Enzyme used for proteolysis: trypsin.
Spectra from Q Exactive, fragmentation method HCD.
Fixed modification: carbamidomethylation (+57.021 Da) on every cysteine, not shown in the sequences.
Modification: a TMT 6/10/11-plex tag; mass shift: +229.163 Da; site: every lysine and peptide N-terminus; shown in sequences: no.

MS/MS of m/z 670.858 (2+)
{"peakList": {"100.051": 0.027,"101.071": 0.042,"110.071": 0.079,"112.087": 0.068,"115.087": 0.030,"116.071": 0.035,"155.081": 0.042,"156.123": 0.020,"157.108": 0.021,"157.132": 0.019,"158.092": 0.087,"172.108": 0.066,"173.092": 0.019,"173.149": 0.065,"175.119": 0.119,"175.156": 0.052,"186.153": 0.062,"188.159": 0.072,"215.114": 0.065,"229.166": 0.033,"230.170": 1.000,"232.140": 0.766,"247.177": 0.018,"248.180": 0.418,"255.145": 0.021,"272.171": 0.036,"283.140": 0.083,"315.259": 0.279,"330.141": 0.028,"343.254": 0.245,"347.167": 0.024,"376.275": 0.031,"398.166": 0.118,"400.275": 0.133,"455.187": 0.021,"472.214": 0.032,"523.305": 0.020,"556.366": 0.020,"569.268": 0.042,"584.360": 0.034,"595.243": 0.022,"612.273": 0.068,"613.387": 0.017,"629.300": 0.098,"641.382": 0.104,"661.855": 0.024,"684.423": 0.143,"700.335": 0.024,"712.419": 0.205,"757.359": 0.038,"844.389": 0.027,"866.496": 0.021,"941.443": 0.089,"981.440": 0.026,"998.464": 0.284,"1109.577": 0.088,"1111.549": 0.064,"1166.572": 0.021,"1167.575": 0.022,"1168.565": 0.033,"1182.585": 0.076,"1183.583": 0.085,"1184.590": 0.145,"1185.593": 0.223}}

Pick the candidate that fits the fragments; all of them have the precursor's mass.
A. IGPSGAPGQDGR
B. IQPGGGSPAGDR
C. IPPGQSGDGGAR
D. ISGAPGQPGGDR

A; IGPSGAPGQDGR. Per candidate, the matched b and y ions number 16 for A, 4 for B, 4 for C and 6 for D.

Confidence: 99%
Marked peaks: 101.071 -> immonium Q | 112.087 -> immonium R-NH3 | 155.081 -> int(GP) | 157.108 -> y1-H2O | 158.092 -> y1-NH3 | 175.119 -> y1 | 215.114 -> y2-NH3 | 230.170 -> cleaved tag | 232.140 -> y2 | 283.140 -> int(PGQ) | 315.259 -> a1 | 330.141 -> y3-NH3 | 343.254 -> b1 | 347.167 -> y3 | 398.166 -> int(PGQD) | 400.275 -> b2 | 455.187 -> int(PGQDG) | 556.366 -> a4 | 584.360 -> b4 | 612.273 -> y6-NH3 | 613.387 -> a5 | 629.300 -> y6 | 641.382 -> b5 | 661.855 -> precursor-H2O++ | 684.423 -> a6 | 700.335 -> y7 | 712.419 -> b6 | 757.359 -> y8 | 844.389 -> y9 | 866.496 -> b8 | 941.443 -> y10 | 981.440 -> y11-NH3 | 998.464 -> y11 | 1109.577 -> b10